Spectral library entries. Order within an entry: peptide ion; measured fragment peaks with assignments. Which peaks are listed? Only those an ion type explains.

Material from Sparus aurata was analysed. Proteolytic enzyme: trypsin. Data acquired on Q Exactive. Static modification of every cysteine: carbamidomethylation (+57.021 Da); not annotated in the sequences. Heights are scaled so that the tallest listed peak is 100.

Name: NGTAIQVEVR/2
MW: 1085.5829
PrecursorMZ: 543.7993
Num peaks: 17
84.045 24 E-18 immonium
86.097 100 L/I immonium
87.056 9 a1
102.055 14 E immonium
144.077 6 a2
175.119 31 y1
255.108 25 b3-18
273.119 11 b3
274.187 22 y2
326.145 10 b4-18
327.129 10 b4-17
403.230 11 y3
502.296 18 y4
612.342 9 y5-18
630.355 25 y5
743.436 34 y6
814.475 27 y7
How sure: 0.99

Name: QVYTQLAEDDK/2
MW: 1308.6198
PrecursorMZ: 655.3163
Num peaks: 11
129.102 97 y1-18
136.076 93 Y immonium
200.139 63 a2
262.140 61 y2
377.165 68 y3
506.211 44 y4
577.247 100 y5
646.314 48 p-18^2+
646.809 76 p-17^2+
690.323 57 y6
1082.488 57 y9
How sure: 0.99

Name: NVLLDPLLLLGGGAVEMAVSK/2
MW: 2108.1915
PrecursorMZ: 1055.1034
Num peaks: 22
183.149 21 internal PL-28
186.124 72 a2
211.144 35 internal PL
214.118 89 b2
227.175 29 internal LL
234.144 30 y2
324.229 25 internal PLL
327.203 91 b3
342.202 31 internal LLD
437.311 25 internal PLLL
550.397 17 internal PLLLL
555.309 16 b5
664.328 28 y6
765.450 22 b7
878.536 18 b8
948.476 35 y10
1005.500 100 y11
1118.585 80 y12
1231.670 48 y13
1554.884 70 y16
1669.917 23 y17
1670.924 30 y17 isotope
How sure: 0.99